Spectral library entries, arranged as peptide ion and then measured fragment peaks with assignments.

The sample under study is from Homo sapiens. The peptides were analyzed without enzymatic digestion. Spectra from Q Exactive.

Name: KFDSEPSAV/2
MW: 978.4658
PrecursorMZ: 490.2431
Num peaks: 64
120.08 7 imm F
123.58 6
129.10 42
132.10 6
136.08 10
143.12 5
150.11 5
157.10 7 internal PS-CO
159.08 4 internal SA
165.05 6
167.08 12 internal PS-H2O
169.13 27
173.13 4
182.08 10
183.15 5
185.09 5 internal PS
189.12 22 y2
197.13 11
200.14 7
201.12 3
211.14 7
238.12 5 internal PSA-H2O
256.13 8 internal PSA
265.12 4
283.13 7
310.18 3
311.67 3
331.10 11
357.18 4
367.12 3
373.21 13 y4
386.20 8
391.20 9 b3
420.00 9
430.29 10
432.73 12
433.23 38
462.24 7
478.22 4 b4
482.26 3
494.27 5
494.36 7
552.24 7
553.23 6
571.25 9
575.29 6
579.27 9 a5
582.33 8
586.32 4
589.26 22 b5-H2O
607.27 85 b5
651.31 12
668.33 30
751.38 5
755.34 10
763.36 5 a7
767.39 22
773.35 100 b7-H2O
791.36 43 b7
834.40 12 a8
842.36 5
844.39 25 b8-H2O
862.39 63 b8
864.44 12
How sure: 99%

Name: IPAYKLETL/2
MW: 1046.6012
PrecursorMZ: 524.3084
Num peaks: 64
120.08 2
129.10 3
132.10 6 y1
136.08 1 imm Y
141.10 4 internal PA-CO
169.10 6 internal PA
183.15 6 a2
187.14 1
199.18 1
211.14 4 b2
215.14 1 y2-H2O
233.15 5 y2
235.12 1
245.19 3
251.15 1
292.16 2 internal YK
332.16 3 internal PAY
348.20 1
353.73 2
363.20 1 internal AYK
460.26 3 internal PAYK
476.29 4 internal AYKL
514.80 2
555.33 3 b5-H2O
569.40 1
573.34 4 b5
575.37 1
587.41 2
593.37 2
603.37 5 y5
605.33 5
635.34 2
672.41 1
674.38 1
678.47 17
688.36 1
690.43 3
700.50 2
702.38 10 internal PAYKLE
706.35 2
706.48 3
748.42 2 y6-H2O
757.49 2
766.43 20 y6
770.41 2
775.43 2
775.52 10
785.39 2
785.42 7
785.51 1
803.40 6
803.42 7
803.53 5
815.46 2 b7
819.46 4 y7-H2O
821.44 5
837.46 21 y7
837.55 13
870.59 2
888.61 8
915.53 1
916.48 3
916.51 10 b8
934.52 100 y8
How sure: 99%

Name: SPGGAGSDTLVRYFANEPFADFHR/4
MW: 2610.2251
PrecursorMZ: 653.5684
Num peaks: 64
120.08 14
123.41 4
129.10 6
132.10 6
133.09 4
136.06 4
136.08 13 imm Y
157.10 12 a2
166.09 5
175.09 9
175.12 5 y1
182.08 8
185.09 7 b2
187.14 4 internal TL-CO
213.12 6
215.14 7 internal TL
217.13 15 internal PF-CO
243.13 4
245.13 11 internal PF
279.17 5
299.13 4 b4
355.07 6
370.17 4 b5
432.18 6
441.18 6
450.20 4
459.25 16 y3
464.19 7
488.72 4
492.70 4
493.59 5
522.72 6
562.25 5
574.27 17 y4
582.23 4
618.36 4
635.33 5
636.26 4
645.31 43 y5
704.84 4 b14++
740.36 6 b15++
751.37 4
792.38 36 y6
797.38 6 b16++
818.40 5
842.38 4
843.37 6 b10
860.39 12
861.40 4
861.91 12 b17++
889.43 100 y7
941.48 4 y15++
1010.41 22
1028.42 24
1044.45 17
1062.46 16
1141.50 27
1159.51 43
1353.64 5
1369.35 4
1506.73 11
1538.74 5
1594.77 13
1781.67 5
How sure: 99%